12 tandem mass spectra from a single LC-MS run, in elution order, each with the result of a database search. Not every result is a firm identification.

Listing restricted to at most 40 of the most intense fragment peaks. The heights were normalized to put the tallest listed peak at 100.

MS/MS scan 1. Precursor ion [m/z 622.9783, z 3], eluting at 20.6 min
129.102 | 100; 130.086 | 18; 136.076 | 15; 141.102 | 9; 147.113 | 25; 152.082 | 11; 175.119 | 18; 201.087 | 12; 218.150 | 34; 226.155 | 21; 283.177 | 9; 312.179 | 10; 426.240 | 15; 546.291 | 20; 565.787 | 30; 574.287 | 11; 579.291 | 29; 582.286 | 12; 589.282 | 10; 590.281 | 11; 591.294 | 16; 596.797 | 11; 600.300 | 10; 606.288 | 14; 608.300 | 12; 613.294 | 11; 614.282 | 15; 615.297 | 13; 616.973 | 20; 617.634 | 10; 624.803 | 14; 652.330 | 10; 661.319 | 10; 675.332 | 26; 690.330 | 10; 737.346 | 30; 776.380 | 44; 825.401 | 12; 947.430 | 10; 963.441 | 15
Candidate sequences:
- EEAPKAE(-h2o)PEKTEGAAEAK, outside chance
- EE(-h2o)APKAEPEKTEGAAEAK, outside chance
- E(-h2o)EAPKAEPEKTEGAAEAK, outside chance
The fragments leave the site open.
Assigned peaks (first sequence): 147.113 y1 | 218.150 y2 | 546.291 y6 | 675.332 y7 | 776.380 y8 | 565.787 y11++ | 737.346 b7 | 963.441 b9 | 596.797 b11++ | 661.319 b12++ | 129.102 y1-H2O | 130.086 y1-NH3 | 608.300 b6-H2O | 616.973 parent-H2O+++ | 201.087 internal-EA | 226.155 internal-PK

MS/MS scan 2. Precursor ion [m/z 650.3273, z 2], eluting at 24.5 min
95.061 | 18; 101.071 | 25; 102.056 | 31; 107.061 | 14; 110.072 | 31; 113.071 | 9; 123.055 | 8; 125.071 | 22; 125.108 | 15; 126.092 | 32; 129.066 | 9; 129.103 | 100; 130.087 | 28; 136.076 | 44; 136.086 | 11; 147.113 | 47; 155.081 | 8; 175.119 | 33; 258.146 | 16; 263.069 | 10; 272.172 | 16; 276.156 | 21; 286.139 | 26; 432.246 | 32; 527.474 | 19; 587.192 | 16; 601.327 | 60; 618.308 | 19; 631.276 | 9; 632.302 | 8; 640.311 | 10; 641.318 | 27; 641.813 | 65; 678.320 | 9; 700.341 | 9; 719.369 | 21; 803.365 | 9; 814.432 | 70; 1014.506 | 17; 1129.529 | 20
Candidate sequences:
- (ac)-KDEAPVADGVEK, probable
Modified residues: acetylation on the N-terminus; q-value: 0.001; Source protein: Neuromodulin (GAP43, P17677)
Assigned peaks: 147.113 y1 | 276.156 y2 | 432.246 y4 | 618.308 y6 | 814.432 y8 | 1014.506 y10 | 1129.529 y11 | 286.139 b2 | 129.103 y1-H2O | 130.087 y1-NH3 | 700.341 y7-NH3 | 258.146 a2 | 641.318 parent-H2O++ | 641.813 parent-NH3++ | 102.056 imm. E

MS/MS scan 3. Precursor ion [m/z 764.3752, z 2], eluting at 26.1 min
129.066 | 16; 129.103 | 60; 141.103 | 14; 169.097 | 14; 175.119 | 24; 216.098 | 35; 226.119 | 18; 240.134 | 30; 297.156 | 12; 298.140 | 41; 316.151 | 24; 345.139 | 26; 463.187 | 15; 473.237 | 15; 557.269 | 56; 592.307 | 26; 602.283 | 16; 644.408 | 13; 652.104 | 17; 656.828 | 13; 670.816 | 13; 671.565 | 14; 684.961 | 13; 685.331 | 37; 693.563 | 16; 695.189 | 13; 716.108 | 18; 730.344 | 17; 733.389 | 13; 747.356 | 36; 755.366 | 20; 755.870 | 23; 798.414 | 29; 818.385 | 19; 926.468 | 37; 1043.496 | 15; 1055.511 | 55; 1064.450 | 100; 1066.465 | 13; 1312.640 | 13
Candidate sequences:
- TNEKEQLQGLN(-nh3)DR, favoured
Assigned peaks: 175.119 y1 | 557.269 y5 | 685.331 y6 | 798.414 y7 | 926.468 y8 | 1055.511 y9 | 592.307 y10++ | 1312.640 y11 | 656.828 y11++ | 216.098 b2 | 345.139 b3 | 473.237 b4 | 602.283 b5 | 730.344 b6 | 755.366 parent-H2O++ | 755.870 parent-NH3++

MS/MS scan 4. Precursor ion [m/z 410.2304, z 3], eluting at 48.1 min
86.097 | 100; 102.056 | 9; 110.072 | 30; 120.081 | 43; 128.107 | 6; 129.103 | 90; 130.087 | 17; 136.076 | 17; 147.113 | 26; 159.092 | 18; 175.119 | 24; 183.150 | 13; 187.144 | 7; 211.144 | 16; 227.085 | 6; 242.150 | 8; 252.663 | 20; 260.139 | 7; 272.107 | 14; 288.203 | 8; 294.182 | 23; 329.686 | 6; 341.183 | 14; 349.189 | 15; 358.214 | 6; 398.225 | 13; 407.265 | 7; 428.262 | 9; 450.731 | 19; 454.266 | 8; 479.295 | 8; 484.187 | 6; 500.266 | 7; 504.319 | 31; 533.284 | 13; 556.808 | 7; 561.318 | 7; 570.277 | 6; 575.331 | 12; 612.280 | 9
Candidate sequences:
- C(pyrocam)KPDKLPLFK, favoured
Assigned peaks: 147.113 y1 | 294.182 y2 | 407.265 y3 | 504.319 y4 | 252.663 y4++ | 479.295 y8++ | 272.107 b2 | 484.187 b4 | 612.280 b5 | 129.103 y1-H2O | 130.087 y1-NH3 | 183.150 internal-LP-CO | 211.144 internal-LP | 341.183 internal-KPD | 358.214 internal-PLF | 454.266 internal-PDKL | 86.097 imm. L/I | 120.081 imm. F

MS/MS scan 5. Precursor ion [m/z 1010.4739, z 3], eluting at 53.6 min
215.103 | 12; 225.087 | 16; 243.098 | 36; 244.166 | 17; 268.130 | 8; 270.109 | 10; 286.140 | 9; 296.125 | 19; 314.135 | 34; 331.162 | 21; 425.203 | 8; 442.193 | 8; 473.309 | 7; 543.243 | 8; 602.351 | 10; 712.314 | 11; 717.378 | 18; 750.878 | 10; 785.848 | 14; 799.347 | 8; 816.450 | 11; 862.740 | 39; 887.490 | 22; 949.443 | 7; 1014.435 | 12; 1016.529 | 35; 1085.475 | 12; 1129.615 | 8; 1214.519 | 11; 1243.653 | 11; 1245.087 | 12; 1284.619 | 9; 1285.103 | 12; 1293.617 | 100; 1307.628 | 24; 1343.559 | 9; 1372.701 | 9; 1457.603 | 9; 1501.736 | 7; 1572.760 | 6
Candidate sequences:
- PPTETGESSQAEENIEAVDETKPKESAR, probable
Modified residues: none; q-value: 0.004; Source protein: Neuromodulin (GAP43, P17677)
Assigned peaks: 425.203 b4 | 712.314 b7 | 799.347 b8 | 1014.435 b10 | 1085.475 b11 | 1214.519 b12 | 1343.559 b13 | 1457.603 b14

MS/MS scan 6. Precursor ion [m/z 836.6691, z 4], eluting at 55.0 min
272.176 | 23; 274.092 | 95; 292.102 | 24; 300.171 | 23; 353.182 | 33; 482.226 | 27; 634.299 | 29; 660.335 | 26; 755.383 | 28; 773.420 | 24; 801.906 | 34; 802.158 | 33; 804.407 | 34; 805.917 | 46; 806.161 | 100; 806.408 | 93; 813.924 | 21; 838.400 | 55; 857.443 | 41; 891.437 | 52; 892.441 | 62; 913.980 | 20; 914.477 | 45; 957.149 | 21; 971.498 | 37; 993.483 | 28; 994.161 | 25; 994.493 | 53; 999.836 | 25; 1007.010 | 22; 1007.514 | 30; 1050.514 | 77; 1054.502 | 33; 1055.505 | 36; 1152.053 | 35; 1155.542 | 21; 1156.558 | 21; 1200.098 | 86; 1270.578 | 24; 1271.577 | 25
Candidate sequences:
- QLQELEDK(cam)QNADISAMQDTINKLENELR, outside chance
- QLQELEDKQNADISAMQDTINK(cam)LENELR, outside chance
The fragments leave the site open.
Assigned peaks (first sequence): 660.335 y5 | 773.420 y6 | 1152.053 y20++ | 353.182 b3-NH3 | 482.226 b4-NH3 | 838.400 b7-H2O | 1156.558 b20-NH3++

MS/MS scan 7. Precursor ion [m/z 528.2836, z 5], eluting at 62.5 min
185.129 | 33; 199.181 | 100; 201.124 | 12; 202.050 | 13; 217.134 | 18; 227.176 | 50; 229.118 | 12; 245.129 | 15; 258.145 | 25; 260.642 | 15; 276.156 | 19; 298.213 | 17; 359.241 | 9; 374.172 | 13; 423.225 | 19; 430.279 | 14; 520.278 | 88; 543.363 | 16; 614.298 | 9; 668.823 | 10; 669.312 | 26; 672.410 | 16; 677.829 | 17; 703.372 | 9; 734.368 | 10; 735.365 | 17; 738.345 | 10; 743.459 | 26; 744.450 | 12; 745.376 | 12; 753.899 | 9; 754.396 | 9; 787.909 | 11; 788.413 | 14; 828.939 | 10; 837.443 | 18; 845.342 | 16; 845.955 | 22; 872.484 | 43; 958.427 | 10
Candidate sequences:
- LLALYNQGHIKPHIDSVW(diox)PFEK, uncertain
Assigned peaks: 276.156 y2 | 423.225 y3 | 520.278 y4 | 260.642 y4++ | 738.345 y5 | 227.176 b2 | 298.213 b3 | 258.145 y2-H2O | 199.181 a2 | 185.129 internal-LA | 201.124 internal-ID-CO | 217.134 internal-PF-CO | 229.118 internal-ID | 245.129 internal-PF | 374.172 internal-PFE

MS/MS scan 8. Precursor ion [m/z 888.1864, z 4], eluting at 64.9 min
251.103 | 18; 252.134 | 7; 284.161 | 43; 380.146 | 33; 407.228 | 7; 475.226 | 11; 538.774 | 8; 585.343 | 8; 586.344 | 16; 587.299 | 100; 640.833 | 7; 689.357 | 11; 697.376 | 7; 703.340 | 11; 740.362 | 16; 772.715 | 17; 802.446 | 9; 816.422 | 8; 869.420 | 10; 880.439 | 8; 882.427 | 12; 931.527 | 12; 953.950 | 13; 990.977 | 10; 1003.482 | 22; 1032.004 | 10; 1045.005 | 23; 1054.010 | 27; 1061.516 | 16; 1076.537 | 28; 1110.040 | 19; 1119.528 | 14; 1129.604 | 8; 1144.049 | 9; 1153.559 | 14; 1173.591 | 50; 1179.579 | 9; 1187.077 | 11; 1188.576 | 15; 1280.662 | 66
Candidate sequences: unidentified

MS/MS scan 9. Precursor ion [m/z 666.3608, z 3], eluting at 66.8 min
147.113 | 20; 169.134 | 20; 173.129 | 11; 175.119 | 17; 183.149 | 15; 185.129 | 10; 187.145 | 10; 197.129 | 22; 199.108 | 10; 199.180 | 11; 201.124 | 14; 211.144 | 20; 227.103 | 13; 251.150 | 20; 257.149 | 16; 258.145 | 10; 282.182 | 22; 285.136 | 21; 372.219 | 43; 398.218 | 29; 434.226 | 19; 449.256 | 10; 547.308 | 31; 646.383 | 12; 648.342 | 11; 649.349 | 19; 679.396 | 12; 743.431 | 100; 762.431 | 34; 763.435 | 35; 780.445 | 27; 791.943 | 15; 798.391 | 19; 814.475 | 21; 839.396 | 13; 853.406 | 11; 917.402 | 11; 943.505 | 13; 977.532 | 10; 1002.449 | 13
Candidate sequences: no peptide assigned

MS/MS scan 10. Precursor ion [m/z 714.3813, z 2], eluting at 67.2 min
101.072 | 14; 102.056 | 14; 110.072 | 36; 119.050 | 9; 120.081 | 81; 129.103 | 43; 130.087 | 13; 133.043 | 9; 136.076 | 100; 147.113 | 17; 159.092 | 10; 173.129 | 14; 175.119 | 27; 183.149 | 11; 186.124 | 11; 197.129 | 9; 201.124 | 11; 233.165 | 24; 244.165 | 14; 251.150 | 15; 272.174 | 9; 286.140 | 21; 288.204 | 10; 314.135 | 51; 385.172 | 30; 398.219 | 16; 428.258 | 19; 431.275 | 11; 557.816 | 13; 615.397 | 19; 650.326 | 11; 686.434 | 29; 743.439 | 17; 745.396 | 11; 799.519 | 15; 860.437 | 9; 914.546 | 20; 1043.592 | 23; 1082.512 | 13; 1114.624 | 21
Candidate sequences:
- (fo)-DGLAEDLAALKQR, favoured
Assigned peaks: 175.119 y1 | 431.275 y3 | 615.397 y5 | 686.434 y6 | 799.519 y7 | 914.546 y8 | 1043.592 y9 | 1114.624 y10 | 557.816 y10++ | 314.135 b3 | 385.172 b4 | 286.140 a3 | 101.072 imm. Q | 102.056 imm. E

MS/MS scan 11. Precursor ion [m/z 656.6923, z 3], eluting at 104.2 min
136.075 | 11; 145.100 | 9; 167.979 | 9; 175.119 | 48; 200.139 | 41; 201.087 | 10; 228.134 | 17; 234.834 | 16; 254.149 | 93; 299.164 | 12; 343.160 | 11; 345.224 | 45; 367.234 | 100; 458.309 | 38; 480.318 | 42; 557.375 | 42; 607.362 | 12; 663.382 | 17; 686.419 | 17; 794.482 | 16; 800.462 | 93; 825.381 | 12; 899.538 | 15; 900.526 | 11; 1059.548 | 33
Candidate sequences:
- (+26)-LNIISNLDC(cam)VNEVIGIR, probable
Modified residues: an acetaldehyde adduct on the N-terminus and carbamidomethylation on C9; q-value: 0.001
Assigned peaks: 175.119 y1 | 345.224 y3 | 458.309 y4 | 557.375 y5 | 686.419 y6 | 800.462 y7 | 899.538 y8 | 254.149 b2 | 367.234 b3 | 480.318 b4 | 794.482 b7 | 663.382 b6-H2O | 200.139 internal-NI-CO | 228.134 internal-NI | 343.160 internal-NLD

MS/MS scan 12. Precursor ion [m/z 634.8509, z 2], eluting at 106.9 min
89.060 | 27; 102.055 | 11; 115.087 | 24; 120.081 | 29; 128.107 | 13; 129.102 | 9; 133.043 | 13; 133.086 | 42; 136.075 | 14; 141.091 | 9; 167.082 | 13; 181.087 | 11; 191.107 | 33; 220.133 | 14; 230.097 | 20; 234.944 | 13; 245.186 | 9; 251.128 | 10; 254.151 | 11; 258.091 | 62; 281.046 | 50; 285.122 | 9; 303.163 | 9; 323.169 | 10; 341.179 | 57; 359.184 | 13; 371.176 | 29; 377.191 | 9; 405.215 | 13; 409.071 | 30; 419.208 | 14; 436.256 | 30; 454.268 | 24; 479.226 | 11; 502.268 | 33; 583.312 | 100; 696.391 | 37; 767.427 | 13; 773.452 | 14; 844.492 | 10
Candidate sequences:
- (+26)-INSIEIAPC(cam)LL, probable
Modified residues: an acetaldehyde adduct on the N-terminus and carbamidomethylation on C9; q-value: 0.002; Source protein: Large ribosomal subunit protein bL21m (MRPL21, Q7Z2W9)
Assigned peaks: 245.186 y2 | 405.215 y3 | 502.268 y4 | 254.151 b2 | 341.179 b3 | 454.268 b4 | 583.312 b5 | 696.391 b6 | 767.427 b7 | 323.169 b3-H2O | 436.256 b4-H2O | 371.176 internal-PC(cam)L | 102.055 imm. E | 133.043 imm. C(cam)

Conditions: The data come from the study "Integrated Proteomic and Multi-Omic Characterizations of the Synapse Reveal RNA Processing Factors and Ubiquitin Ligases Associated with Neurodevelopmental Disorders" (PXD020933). The study's record names Homo sapiens and Mus musculus. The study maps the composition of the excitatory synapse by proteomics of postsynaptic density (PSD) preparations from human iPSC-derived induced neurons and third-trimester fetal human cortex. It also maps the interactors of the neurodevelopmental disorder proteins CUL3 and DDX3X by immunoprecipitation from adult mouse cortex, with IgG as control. The sample: strain: hiPSC-derived induced neurons; material: induced neurons; time: 3 weeks; extract: postsynaptic density fraction. Peptides were generated by digestion with trypsin. Setup: Q Exactive, HCD.